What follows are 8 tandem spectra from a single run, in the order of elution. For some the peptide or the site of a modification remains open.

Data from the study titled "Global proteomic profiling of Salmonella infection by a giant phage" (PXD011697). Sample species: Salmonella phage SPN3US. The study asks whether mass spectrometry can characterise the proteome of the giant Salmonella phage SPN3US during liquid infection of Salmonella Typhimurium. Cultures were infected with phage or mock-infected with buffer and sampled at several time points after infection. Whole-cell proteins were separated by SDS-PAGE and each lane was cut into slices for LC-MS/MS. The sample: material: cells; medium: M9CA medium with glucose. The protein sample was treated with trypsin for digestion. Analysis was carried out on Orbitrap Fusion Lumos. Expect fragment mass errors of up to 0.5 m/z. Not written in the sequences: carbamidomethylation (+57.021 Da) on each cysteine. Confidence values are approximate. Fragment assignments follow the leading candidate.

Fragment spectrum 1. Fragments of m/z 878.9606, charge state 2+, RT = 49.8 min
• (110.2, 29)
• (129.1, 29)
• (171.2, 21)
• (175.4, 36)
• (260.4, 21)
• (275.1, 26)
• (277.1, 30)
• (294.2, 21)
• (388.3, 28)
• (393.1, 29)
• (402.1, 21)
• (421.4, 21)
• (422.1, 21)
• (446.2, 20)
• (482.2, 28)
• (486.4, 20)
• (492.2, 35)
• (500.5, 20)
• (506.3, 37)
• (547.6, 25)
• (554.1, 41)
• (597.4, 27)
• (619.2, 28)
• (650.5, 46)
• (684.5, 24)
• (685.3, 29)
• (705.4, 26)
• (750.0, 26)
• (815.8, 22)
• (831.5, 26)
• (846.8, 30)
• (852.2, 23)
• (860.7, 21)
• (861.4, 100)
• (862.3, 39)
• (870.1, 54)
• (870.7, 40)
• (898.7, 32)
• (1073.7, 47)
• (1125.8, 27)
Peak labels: 260.4 = y2, 388.3 = y3, 898.7 = y8, 506.3 = y9^2+, 1125.8 = y11, 275.1 = b2, 129.1 = y1-18, 831.5 = a8, 870.1 = p-18^2+
Candidates:
#1 NCQQTGGLSGRPLQLK (0.90)
Mods: only the fixed ones
Elemental formula: C72H125N25O24S
Bond coverage: 6 of 15
Neutral mass: 1755.907 Da

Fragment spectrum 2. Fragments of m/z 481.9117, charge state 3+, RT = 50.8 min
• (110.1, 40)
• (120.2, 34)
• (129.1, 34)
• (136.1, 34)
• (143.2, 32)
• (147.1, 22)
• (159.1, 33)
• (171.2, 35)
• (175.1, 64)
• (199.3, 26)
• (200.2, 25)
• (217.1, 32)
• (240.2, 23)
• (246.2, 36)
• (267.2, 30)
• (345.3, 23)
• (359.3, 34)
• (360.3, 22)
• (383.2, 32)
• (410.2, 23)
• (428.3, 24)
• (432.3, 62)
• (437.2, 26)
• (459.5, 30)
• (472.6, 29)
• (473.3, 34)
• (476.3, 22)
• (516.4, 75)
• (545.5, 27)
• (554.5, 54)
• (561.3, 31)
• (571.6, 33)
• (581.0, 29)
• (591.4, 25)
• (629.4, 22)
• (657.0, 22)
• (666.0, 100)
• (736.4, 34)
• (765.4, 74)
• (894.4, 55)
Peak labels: 175.1 = y1, 345.3 = y3, 432.3 = y4, 561.3 = y5, 765.4 = y7, 383.2 = y7^2+, 894.4 = y8, 516.4 = y9^2+, 581.0 = y10^2+, 666.0 = y12^2+, 171.2 = b2, 736.4 = b7, 657.0 = y12-18^2+, 143.2 = a2, 476.3 = p-18^3+, 110.1 = Imm-H, 120.2 = Imm-F
Candidates:
#1 LGIEHEGFESAVR (0.99)
Mods: none
Elemental formula: C63H98N18O21
Bond coverage: 11 of 12
Neutral mass: 1442.713 Da

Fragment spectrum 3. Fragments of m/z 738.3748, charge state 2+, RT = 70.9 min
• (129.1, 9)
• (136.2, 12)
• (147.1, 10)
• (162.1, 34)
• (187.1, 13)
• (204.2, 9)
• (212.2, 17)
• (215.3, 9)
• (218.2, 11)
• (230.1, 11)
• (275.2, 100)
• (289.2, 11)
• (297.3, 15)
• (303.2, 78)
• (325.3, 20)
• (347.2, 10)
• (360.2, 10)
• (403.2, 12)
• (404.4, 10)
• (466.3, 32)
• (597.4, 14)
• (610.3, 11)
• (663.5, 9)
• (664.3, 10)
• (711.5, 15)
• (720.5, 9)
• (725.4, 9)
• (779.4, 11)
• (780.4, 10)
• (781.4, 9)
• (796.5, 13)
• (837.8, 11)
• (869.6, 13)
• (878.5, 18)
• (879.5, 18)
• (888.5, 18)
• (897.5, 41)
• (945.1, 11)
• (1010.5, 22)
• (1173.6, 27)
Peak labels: 869.6 = y8, 230.1 = b2, 212.2 = b2-18, 136.2 = Imm-Y
Candidates:
#1 DNYDVSLLQGVPR (0.55)
#2 anything else (0.45)
Neutral mass: 1474.735 Da

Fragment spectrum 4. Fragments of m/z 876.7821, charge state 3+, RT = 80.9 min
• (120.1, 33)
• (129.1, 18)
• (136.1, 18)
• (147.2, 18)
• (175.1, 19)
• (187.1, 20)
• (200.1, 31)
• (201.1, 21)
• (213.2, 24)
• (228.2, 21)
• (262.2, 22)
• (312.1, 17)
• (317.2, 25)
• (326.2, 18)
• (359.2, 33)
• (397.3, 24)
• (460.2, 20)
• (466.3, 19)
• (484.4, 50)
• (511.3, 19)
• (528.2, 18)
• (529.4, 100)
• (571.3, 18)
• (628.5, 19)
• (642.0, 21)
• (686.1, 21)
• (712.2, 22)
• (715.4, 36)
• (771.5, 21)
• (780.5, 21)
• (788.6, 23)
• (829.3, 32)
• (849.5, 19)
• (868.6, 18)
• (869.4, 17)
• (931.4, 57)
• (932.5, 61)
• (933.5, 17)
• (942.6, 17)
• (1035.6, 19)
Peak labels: 147.2 = y1, 931.4 = y9, 466.3 = y9^2+, 829.3 = y17^2+, 715.4 = b7, 849.5 = b19^2+, 129.1 = y1-18, 228.2 = y2-18
Candidates:
#1 TNGEVTLAGGATSPLTGGLPATATEDVK (0.60)
#2 anything else (0.40)
Neutral mass: 2627.324 Da

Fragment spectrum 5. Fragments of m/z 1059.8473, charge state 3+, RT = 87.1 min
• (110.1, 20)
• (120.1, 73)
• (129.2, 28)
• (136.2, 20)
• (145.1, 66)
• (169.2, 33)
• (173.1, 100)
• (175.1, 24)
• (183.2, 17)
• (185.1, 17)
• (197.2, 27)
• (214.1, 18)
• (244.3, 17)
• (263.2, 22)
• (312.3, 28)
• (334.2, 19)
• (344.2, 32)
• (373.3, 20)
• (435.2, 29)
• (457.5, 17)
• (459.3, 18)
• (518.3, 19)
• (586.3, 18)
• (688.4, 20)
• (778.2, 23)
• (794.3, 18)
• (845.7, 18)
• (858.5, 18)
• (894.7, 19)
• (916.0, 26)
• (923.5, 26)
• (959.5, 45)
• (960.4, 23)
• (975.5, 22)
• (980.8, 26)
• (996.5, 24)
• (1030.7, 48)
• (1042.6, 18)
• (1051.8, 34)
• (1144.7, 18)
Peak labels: 518.3 = y4, 959.5 = y9, 858.5 = y15^2+, 980.8 = y17^2+, 173.1 = b2, 435.2 = b4, 129.2 = y1-18, 1051.8 = b18-18^2+, 145.1 = a2, 110.1 = Imm-H, 120.1 = Imm-F, 136.2 = Imm-Y, 960.4 = y9 isotope
Candidates:
#1 TAFDPVFLEVVDESYRHNVPAGSESHFK (0.90)
Mods: none
Elemental formula: C144H209N37O45
Bond coverage: 6 of 27
Neutral mass: 3176.520 Da

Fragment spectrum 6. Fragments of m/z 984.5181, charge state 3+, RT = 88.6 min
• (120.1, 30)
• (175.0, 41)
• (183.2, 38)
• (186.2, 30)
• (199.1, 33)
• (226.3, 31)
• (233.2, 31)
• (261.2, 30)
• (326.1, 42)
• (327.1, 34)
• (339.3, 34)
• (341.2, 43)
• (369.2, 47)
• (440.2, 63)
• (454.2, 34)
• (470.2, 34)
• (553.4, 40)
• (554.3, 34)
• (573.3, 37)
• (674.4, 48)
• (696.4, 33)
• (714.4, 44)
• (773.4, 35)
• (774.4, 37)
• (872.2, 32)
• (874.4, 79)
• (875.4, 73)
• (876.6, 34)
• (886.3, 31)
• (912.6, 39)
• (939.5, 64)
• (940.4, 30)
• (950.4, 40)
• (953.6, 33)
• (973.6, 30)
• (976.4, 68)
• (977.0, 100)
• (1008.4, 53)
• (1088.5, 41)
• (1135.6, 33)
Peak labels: 175.0 = y1, 369.2 = y3, 573.3 = y5, 674.4 = y6, 773.4 = y7, 874.4 = y8, 973.6 = y9, 454.2 = b4, 553.4 = b5, 183.2 = a2, 120.1 = Imm-F
Candidates:
#1 LPGWVVASQPLGTTQDTLNVTVTGFHGR (0.90)
Mods: none
Elemental formula: C132H207N37O40
Bond coverage: 9 of 27
Neutral mass: 2950.532 Da

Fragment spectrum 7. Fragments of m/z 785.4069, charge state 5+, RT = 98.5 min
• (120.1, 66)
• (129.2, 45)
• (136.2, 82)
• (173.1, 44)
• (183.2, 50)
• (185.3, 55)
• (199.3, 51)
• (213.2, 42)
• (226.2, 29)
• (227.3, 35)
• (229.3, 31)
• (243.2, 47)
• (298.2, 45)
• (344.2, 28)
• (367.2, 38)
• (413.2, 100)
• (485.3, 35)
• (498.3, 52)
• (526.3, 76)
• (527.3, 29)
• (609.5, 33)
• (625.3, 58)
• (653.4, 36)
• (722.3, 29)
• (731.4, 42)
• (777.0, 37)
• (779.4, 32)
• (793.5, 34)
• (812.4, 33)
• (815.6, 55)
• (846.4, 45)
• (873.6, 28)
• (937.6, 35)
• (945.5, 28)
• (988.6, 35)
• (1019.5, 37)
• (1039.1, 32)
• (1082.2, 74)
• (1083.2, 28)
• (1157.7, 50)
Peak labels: 485.3 = y4, 243.2 = y4^2+, 731.4 = y6, 846.4 = y7, 945.5 = y8, 722.3 = y12^2+, 815.6 = y14^2+, 937.6 = y16^2+, 1082.2 = y19^2+, 526.3 = b5-18, 173.1 = a2, 120.1 = Imm-F, 527.3 = b5-18 isotope
Candidates:
#1 EADDLVLIALNKPVGIVSTTEDGERDNIVDFVNHSK (0.60)
#2 anything else (0.40)
Neutral mass: 3921.998 Da

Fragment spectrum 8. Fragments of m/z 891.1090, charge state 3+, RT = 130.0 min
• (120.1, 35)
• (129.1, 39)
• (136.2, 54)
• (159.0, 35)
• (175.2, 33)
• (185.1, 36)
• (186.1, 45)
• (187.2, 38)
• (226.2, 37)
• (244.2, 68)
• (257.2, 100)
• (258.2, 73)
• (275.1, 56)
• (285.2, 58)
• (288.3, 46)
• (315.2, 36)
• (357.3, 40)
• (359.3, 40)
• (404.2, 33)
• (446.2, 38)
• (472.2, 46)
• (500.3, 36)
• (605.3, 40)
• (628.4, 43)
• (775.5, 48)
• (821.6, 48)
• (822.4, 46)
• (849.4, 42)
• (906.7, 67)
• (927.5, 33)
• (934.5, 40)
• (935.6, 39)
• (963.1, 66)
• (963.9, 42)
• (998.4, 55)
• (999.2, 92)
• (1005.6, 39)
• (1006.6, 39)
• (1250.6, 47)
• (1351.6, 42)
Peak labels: 175.2 = y1, 288.3 = y2, 628.4 = y5, 1250.6 = y22^2+
Candidates:
#1 DGNAVESAM[Oxidation]TQHLQEISESVQLIR (0.40)
#2 SALQYAASVAGLMITTECMVTDLPK isolated at M+1 (0.20)
#3 anything else (0.40)
Different peptides fit this precursor.
Neutral mass: 2670.305 Da